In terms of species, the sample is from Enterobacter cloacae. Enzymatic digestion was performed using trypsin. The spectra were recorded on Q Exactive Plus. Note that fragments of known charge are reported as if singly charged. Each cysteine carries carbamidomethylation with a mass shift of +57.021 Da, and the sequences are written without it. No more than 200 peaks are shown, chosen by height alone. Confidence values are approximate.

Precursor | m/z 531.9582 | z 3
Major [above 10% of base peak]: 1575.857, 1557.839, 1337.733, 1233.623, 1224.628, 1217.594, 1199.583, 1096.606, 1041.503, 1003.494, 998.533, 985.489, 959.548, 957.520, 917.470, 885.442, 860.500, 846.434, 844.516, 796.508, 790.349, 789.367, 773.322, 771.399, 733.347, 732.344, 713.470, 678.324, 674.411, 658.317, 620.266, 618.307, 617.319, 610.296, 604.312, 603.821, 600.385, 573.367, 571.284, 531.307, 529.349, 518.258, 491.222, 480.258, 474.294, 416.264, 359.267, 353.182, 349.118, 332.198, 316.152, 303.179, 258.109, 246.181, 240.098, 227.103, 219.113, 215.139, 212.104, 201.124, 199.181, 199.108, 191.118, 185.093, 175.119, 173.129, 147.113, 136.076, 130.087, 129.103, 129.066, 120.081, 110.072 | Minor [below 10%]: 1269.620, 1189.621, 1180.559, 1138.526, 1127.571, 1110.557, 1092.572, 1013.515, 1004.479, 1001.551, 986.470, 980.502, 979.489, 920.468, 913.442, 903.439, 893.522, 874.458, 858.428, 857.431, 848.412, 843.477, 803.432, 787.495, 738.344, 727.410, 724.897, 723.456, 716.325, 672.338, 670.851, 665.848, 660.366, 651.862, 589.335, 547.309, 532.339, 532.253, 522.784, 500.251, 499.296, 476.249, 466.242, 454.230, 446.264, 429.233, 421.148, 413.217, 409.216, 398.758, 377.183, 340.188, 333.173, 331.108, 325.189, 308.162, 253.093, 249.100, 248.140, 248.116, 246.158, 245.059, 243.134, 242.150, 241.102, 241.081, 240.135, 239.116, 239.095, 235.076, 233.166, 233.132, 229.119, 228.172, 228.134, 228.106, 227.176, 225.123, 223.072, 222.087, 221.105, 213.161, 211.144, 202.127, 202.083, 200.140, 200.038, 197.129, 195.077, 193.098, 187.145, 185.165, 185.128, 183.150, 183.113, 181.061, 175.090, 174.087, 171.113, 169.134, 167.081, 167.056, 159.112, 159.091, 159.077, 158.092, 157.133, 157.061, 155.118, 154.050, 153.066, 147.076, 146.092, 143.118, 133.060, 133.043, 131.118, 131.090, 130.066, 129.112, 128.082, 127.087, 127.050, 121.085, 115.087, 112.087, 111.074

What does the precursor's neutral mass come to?
By the relation M = (m/z − 1.00728) × 3, M is 1592.853 Da.

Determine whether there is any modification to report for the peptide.
No reportable modification.

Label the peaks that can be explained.
110.072 (imm(H)) | 111.074 (imm(H) 13C) | 129.103 (y1-H2O) | 130.087 (y1-NH3) | 131.090 (y1-NH3 13C) | 147.113 (y1) | 228.172 (y2-H2O) | 239.116 (b2-H2O) | 240.098 (b2-NH3) | 241.102 (b2-NH3 13C) | 246.181 (y2) | 316.152 (int(TVD)) | 353.182 (b3-NH3) | 359.267 (y3) | 429.233 (int(LTVD)) | 474.294 (y4) | 480.258 (b4-H2O) | 573.367 (y5) | 617.319 (b5-H2O) | 618.307 (b11++) | 660.366 (y12-H2O++) | 665.848 (b12-H2O++) | 674.411 (y6) | 724.897 (y13-NH3++) | 732.344 (b6-H2O) | 787.495 (y7) | 789.367 (b7-H2O) | 790.349 (b7-NH3) | 844.516 (y8) | 903.439 (b8-NH3) | 920.468 (b8) | 959.548 (y9) | 1003.494 (b9-H2O) | 1004.479 (b9-NH3) | 1096.606 (y10) | 1217.594 (b11-H2O)

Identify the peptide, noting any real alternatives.
QQLQHDGLTVDIVK (confident)